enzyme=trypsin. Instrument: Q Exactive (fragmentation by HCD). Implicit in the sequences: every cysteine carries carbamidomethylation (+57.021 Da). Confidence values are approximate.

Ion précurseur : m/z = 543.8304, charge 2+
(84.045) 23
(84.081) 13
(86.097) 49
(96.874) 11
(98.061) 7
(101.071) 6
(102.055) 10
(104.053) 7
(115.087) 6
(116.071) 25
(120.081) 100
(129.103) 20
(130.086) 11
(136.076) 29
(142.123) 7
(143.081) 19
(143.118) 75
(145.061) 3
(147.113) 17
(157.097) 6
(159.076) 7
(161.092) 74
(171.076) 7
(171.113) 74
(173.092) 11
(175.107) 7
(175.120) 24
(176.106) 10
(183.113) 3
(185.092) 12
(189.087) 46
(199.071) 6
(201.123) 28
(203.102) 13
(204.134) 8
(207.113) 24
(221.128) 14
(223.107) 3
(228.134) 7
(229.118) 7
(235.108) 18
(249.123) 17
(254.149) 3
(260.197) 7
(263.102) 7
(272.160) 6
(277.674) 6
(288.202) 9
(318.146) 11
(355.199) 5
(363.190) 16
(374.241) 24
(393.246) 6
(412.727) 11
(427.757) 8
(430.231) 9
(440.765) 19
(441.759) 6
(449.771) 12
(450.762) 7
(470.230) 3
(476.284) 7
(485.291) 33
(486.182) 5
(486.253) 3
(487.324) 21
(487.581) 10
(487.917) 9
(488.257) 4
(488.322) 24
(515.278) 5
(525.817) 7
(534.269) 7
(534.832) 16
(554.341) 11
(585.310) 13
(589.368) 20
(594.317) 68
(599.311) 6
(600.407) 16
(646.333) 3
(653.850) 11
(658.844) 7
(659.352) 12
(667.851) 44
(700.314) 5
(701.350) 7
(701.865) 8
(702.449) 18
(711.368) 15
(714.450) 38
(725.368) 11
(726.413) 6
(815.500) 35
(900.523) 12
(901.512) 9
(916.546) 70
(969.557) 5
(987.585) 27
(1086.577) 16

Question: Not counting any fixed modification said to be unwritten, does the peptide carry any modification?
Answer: No modifications to list.

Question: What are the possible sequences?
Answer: VATTNLLNLK, secure, 99%

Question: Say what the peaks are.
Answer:
ion	m/z
y1	147.113
y2	260.197
y3	374.241
y4	487.324
y5	600.407
y6	714.450
y7	815.500
y8	916.546
y9	987.585
b2	171.113
b3	272.160
y1-H2O	129.103
y1-NH3	130.086
y8-H2O²⁺	449.771
y9-H2O²⁺	485.291
b3-H2O	254.149
b4-H2O	355.199
a2	143.118
internal TTNL	430.231
K-NH3 immonium	84.081
L/I immonium	86.097

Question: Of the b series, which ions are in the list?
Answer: b2 and b3.

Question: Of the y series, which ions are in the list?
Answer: y1, y2, y3, y4, y5, y6, y7, y8 and y9.

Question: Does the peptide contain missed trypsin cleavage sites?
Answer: None.